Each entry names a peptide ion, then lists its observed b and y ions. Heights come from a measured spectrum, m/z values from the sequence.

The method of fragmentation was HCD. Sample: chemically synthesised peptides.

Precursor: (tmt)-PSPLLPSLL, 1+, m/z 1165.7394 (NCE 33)
1034.645 90 (b8)
921.561 80 (b7)
834.529 20 (b6)
752.492 30 (y7)
737.476 999 (b5)
624.392 559 (b4)
542.355 20 (y5)
511.308 10 (b3)
429.271 80 (y4)
414.255 260 (b2)

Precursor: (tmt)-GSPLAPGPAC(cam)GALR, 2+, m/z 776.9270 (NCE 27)
1378.735 40 (b13)
1266.662 60 (y13)
1265.651 30 (b12)
1179.630 290 (y12)
1137.592 20 (b10)
1082.578 30 (y11)
977.562 30 (b9)
969.493 160 (y10)
898.456 799 (y9)
809.472 70 (b7)
801.404 60 (y8)
752.450 10 (b6)
655.398 999 (b5)
633.835 30 (y13++)
590.319 30 (y12++)
584.361 360 (b4)
576.292 30 (y5)
485.250 20 (y10++)
471.276 10 (b3)
449.732 40 (y9++)
416.262 50 (y4)
374.224 679 (b2)
288.203 20 (y2)
287.192 140 (b1)
175.119 240 (y1)

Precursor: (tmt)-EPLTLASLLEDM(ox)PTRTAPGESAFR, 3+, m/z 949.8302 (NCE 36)
1436.695 29 (y13)
1411.788 319 (b11)
1337.186 43 (b23++)
1296.761 87 (b10)
1263.652 29 (b22++)
1245.139 246 (y23++)
1196.612 58 (y22++)
1184.617 43 (b20++)
1167.719 116 (b9)
1140.070 43 (y21++)
1091.559 29 (y10)
1089.547 29 (y20++)
1054.635 130 (b8)
1043.059 58 (b17++)
1033.005 43 (y19++)
957.016 29 (b15++)
941.551 217 (b7)
935.458 174 (y9)
854.518 159 (b6)
834.410 145 (y8)
783.481 145 (b5)
776.365 58 (y14++)
763.373 203 (y7)
718.851 434 (y13++)
670.397 188 (b4)
666.321 14 (y6)
645.333 130 (y12++)
569.350 130 (b3)
546.283 58 (y10++)
480.257 290 (y4)
456.266 58 (b2)
393.224 29 (y3)
359.213 999 (b1)
322.187 14 (y2)
305.153 87 (y5++)
175.119 290 (y1)

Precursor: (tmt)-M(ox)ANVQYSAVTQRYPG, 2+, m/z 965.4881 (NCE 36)
1553.771 555 (y14)
1482.734 444 (y13)
1368.691 444 (y12)
1269.622 999 (y11)
1141.564 777 (y10)
1039.508 111 (b7)
978.500 777 (y9)
952.476 111 (b6)
891.468 555 (y8)
820.431 444 (y7)
797.914 222 (b12++)
789.413 444 (b5)
721.363 666 (y6)
661.354 333 (b4)
620.315 444 (y5)
562.286 333 (b3)
492.257 333 (y4)
448.243 222 (b2)
377.206 444 (b1)
336.155 333 (y3)
173.092 888 (y2)

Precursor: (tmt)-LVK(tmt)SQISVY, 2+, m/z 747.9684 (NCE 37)
1214.787 10 (b7)
1152.683 50 (y8)
1127.755 30 (b6)
1053.614 40 (y7)
1014.671 60 (b5)
886.613 20 (b4)
799.581 30 (b3)
657.431 180 (b8++)
607.897 999 (b7++)
564.381 509 (b6++)
507.839 879 (b5++)
443.810 90 (b4++)
442.323 110 (b2)
343.254 160 (b1)
281.150 20 (y2)
182.081 40 (y1)

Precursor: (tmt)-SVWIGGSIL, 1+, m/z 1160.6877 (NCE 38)
1029.593 20 (b8)
916.509 120 (b7)
829.477 110 (b6)
772.456 110 (b5)
715.434 210 (b4)
602.350 859 (b3)
416.271 999 (b2)
317.202 629 (b1)
245.186 10 (y2)

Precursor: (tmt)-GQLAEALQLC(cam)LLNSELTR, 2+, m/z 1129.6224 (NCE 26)
1530.831 422 (y13)
1459.794 289 (y12)
1346.710 555 (y11)
1218.651 533 (y10)
1153.678 621 (b9)
1105.567 799 (y9)
1040.594 621 (b8)
945.536 222 (y8)
912.535 999 (b7)
832.452 488 (y7)
799.451 777 (b6)
728.414 932 (b5)
719.368 599 (y6)
605.325 244 (y5)
599.371 733 (b4)
528.334 733 (b3)
518.293 244 (y4)
415.250 577 (b2)
389.251 444 (y3)
287.192 200 (b1)
276.167 244 (y2)
175.119 422 (y1)

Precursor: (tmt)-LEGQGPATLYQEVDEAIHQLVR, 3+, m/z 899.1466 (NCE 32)
1599.812 325 (y13)
1516.785 93 (b12)
1436.749 465 (y12)
1387.742 116 (b11)
1308.691 651 (y11)
1261.160 70 (b21++)
1259.683 395 (b10)
1179.648 627 (y10)
1096.620 859 (b9)
1091.055 70 (b18++)
1080.580 999 (y9)
983.536 767 (b8)
965.553 813 (y8)
907.476 93 (y15++)
882.488 534 (b7)
836.510 372 (y7)
800.410 139 (y13++)
765.473 325 (y6)
718.878 70 (y12++)
714.398 767 (b5)
657.377 465 (b4)
654.849 46 (y11++)
652.389 743 (y5)
590.328 70 (y10++)
540.793 139 (y9++)
529.318 70 (b3)
515.330 349 (y4)
472.297 139 (b2)
418.759 70 (y7++)
387.271 186 (y3)
343.254 116 (b1)
326.698 186 (y5++)
274.187 139 (y2)
175.119 256 (y1)

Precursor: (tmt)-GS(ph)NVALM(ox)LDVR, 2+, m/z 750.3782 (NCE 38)
1046.566 10 (y9)
851.423 30 (b6)
833.455 10 (y7)
738.339 60 (b5)
667.301 40 (b4)
502.298 10 (y4)
454.190 30 (b2)
389.214 20 (y3)
287.192 50 (b1)
274.187 999 (y2)
175.119 140 (y1)

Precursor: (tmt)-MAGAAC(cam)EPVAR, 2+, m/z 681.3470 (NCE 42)
1116.538 30 (b9)
1017.469 30 (b8)
1001.483 180 (y10)
930.446 120 (y9)
920.417 280 (b7)
873.425 40 (y8)
802.388 60 (y7)
791.374 210 (b6)
731.350 40 (y6)
631.344 410 (b5)
571.320 50 (y5)
560.306 430 (b4)
489.269 240 (b3)
442.277 999 (y4)
432.248 220 (b2)
361.211 519 (b1)
345.224 20 (y3)
246.156 120 (y2)
175.119 819 (y1)

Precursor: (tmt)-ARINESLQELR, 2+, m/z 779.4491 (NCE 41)
1270.695 270 (b9)
1141.653 140 (b8)
1101.590 240 (y9)
1013.594 170 (b7)
988.506 160 (y8)
900.510 130 (b6)
874.463 80 (y7)
813.478 170 (b5)
745.420 280 (y6)
692.393 110 (b10++)
684.435 40 (b4)
658.388 70 (y5)
635.851 340 (b9++)
629.349 30 (y10++)
571.330 410 (b8++)
570.393 50 (b3)
545.304 60 (y4)
507.301 170 (b7++)
457.308 150 (b2)
450.759 170 (b6++)
417.246 60 (y3)
407.243 90 (b5++)
301.207 120 (b1)
288.203 999 (y2)
175.119 999 (y1)

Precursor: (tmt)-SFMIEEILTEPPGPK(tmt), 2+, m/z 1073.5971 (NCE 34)
1438.799 10 (y11)
1422.739 80 (b10)
1309.756 20 (y10)
1293.696 50 (b9)
1192.649 120 (b8)
1180.714 20 (y9)
1079.564 180 (b7)
1067.630 70 (y8)
966.480 190 (b6)
954.546 80 (y7)
853.498 60 (y6)
837.438 100 (b5)
724.456 999 (y5)
708.395 110 (b4)
627.403 170 (y4)
595.311 130 (b3)
530.350 130 (y3)
473.328 110 (y2)
464.271 60 (b2)
376.276 20 (y1)
317.202 40 (b1)

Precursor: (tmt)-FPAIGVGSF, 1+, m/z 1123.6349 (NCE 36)
958.556 20 (b8)
871.524 50 (b7)
814.502 90 (b6)
747.404 60 (y8)
715.434 400 (b5)
658.413 280 (b4)
579.314 30 (y6)
545.328 749 (b3)
474.291 230 (b2)
466.230 20 (y5)
377.239 999 (b1)
310.140 30 (y3)
253.118 30 (y2)
166.086 50 (y1)